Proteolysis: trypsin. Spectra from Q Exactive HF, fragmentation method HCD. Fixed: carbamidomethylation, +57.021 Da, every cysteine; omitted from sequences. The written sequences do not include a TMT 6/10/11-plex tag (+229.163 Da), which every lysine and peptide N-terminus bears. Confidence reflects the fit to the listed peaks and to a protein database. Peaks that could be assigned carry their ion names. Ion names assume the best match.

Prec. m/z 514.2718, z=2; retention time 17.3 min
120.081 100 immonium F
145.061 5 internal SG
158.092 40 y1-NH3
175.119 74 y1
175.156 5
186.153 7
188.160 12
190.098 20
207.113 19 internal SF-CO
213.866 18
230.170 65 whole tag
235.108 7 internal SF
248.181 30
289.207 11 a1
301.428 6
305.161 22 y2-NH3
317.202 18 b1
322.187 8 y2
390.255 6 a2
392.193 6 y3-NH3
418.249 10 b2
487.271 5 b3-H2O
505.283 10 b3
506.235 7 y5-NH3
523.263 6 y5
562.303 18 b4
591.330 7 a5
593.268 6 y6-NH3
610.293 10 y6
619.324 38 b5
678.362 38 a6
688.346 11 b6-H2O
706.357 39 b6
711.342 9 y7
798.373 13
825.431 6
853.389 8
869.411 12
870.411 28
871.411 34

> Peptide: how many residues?
8 amino acid residues.

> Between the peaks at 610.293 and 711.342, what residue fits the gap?
A difference of 101.049 is observed; it matches threonine (T), residue mass 101.048.

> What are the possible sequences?
STSGGSFR - 99%